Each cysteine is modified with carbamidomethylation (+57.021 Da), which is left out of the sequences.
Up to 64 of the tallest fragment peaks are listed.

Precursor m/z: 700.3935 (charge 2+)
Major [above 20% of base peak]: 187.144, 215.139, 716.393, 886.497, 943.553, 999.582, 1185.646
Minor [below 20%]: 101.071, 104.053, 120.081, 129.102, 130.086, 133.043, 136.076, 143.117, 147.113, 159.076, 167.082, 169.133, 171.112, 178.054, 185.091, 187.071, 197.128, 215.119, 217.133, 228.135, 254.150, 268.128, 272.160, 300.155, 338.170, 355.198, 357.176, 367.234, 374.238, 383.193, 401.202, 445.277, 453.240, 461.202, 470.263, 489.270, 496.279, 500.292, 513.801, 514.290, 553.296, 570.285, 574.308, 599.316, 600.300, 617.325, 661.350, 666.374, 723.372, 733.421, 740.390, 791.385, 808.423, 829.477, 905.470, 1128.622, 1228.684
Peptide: TLGELGLVQDNIK
Confidence: 0.99
Alternative assignments: none in contention
Mods: none
Chemical formula: C61H106N16O21
Error: +0.4 ppm
Bond coverage: 10 of 12
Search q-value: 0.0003
Observed mass: 1398.772 Da
Stretches of unproven order: T1-L2, N11-I12
Ion assignments: 147.113 = y1, 374.238 = y3, 489.270 = y4, 617.325 = y5, 716.393 = y6, 829.477 = y7, 886.497 = y8, 999.582 = y9, 500.292 = y9²⁺, 1128.622 = y10, 1185.646 = y11, 215.139 = b2, 272.160 = b3, 401.202 = b4, 514.290 = b5, 129.102 = y1-H2O, 130.086 = y1-NH3, 599.316 = y5-H2O, 600.300 = y5-NH3, 197.128 = b2-H2O, 254.150 = b3-H2O, 383.193 = b4-H2O, 496.279 = b5-H2O, 553.296 = b6-H2O, 187.144 = a2, 143.117 = int(LG-CO), 159.076 = int(GE-CO), 171.112 = int(LG), 187.071 = int(GE), 228.135 = int(VQ), 300.155 = int(LGE), 357.176 = int(GELG), 101.071 = imm Q

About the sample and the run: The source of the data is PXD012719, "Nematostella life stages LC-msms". Sample organism: Nematostella vectensis. Digestion protease: trypsin. Which instrument? Q Exactive. Fragment peaks have been charge-reduced to 1+ wherever their charge could be determined.